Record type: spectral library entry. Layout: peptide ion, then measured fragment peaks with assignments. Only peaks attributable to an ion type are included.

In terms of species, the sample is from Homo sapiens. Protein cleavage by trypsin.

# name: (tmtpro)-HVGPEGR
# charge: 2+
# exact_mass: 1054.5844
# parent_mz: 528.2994
mz 110.072 intens 35 imm. H,
mz 112.087 intens 12 imm. R-NH3,
mz 155.081 intens 16 int GP,
mz 158.092 intens 17 y1-NH3,
mz 175.119 intens 36 y1,
mz 199.108 intens 6 int PE-CO,
mz 215.114 intens 9 y2-NH3,
mz 227.103 intens 10 int PE,
mz 232.140 intens 100 y2,
mz 284.124 intens 19 int GPE,
mz 305.215 intens 15 intact tag,
mz 341.145 intens 6 int GPEG,
mz 414.279 intens 32 a1,
mz 441.209 intens 11 y4-NH3,
mz 441.240 intens 5 b6^2+,
mz 442.273 intens 71 b1,
mz 458.236 intens 14 y4,
mz 498.231 intens 24 y5-NH3,
mz 513.347 intens 9 a2,
mz 515.257 intens 43 y5,
mz 541.342 intens 26 b2,
mz 597.299 intens 13 y6-NH3,
mz 598.363 intens 23 b3,
mz 614.326 intens 36 y6,
mz 824.457 intens 7 b5
END
Match confidence: 90%

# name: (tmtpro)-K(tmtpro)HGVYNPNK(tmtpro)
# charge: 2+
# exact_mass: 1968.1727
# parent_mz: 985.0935
mz 195.088 intens 6 int HG,
mz 278.114 intens 4 int YN,
mz 294.154 intens 2 int HGV,
mz 305.215 intens 36 intact tag,
mz 451.320 intens 39 y1,
mz 457.220 intens 4 int HGVY,
mz 515.836 intens 6 b4^2+,
mz 548.335 intens 2 y2-NH3,
mz 565.364 intens 8 y2,
mz 597.368 intens 6 b5^2+,
mz 644.404 intens 2 y3-H2O,
mz 654.391 intens 14 b6^2+,
mz 662.415 intens 100 y3,
mz 709.522 intens 20 a1,
mz 737.517 intens 71 b1,
mz 776.460 intens 23 y4,
mz 846.581 intens 16 a2,
mz 874.575 intens 36 b2,
mz 931.597 intens 26 b3,
mz 939.523 intens 16 y5,
mz 1002.670 intens 24 a4,
mz 1030.666 intens 32 b4,
mz 1095.612 intens 17 y7,
mz 1165.736 intens 12 a5,
mz 1193.731 intens 20 b5,
mz 1215.642 intens 4 y8-NH3,
mz 1232.672 intens 28 y8,
mz 1279.783 intens 6 a6,
mz 1307.771 intens 62 b6,
mz 1404.825 intens 2 b7,
mz 1518.875 intens 7 b8
END
Match confidence: 99%

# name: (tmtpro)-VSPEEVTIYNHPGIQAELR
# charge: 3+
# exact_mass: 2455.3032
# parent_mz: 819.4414
mz 102.055 intens 9 imm. E,
mz 110.072 intens 50 imm. H,
mz 136.076 intens 10 imm. Y,
mz 155.081 intens 6 int PG,
mz 158.092 intens 3 y1-NH3,
mz 175.119 intens 16 y1,
mz 183.113 intens 5 int VT-H2O,
mz 187.144 intens 4 int TI-CO,
mz 199.108 intens 3 int PE-CO,
mz 201.123 intens 3 int VT,
mz 215.139 intens 3 int TI,
mz 224.114 intens 4 int NH-CO,
mz 227.103 intens 7 int PE,
mz 235.119 intens 5 int HP,
mz 252.109 intens 4 int NH,
mz 268.165 intens 4 int PGI,
mz 288.203 intens 25 y2,
mz 305.214 intens 6 intact tag,
mz 356.145 intens 11 int PEE,
mz 376.288 intens 7 a1,
mz 396.224 intens 6 int PGIQ,
mz 404.283 intens 24 b1,
mz 415.172 intens 3 int YNH,
mz 443.177 intens 5 int SPEE,
mz 455.214 intens 3 int PEEV,
mz 473.305 intens 5 b2-H2O,
mz 488.283 intens 5 y4,
mz 491.315 intens 30 b2,
mz 596.303 intens 6 int PGIQAE,
mz 616.341 intens 7 y5,
mz 717.410 intens 28 b4,
mz 729.426 intens 4 y6,
mz 846.453 intens 49 b5,
mz 866.473 intens 7 y8-NH3,
mz 883.500 intens 100 y8,
mz 945.522 intens 17 b6,
mz 1002.545 intens 11 y9-H2O,
mz 1020.558 intens 15 y9,
mz 1028.558 intens 27 b7-H2O,
mz 1046.570 intens 25 b7,
mz 1117.575 intens 3 y10-NH3,
mz 1134.601 intens 13 y10,
mz 1141.642 intens 4 b8-H2O,
mz 1159.653 intens 3 b8,
mz 1280.639 intens 4 y11-NH3,
mz 1297.664 intens 15 y11,
mz 1410.746 intens 4 y12,
mz 1511.794 intens 5 y13
END
Match confidence: 99%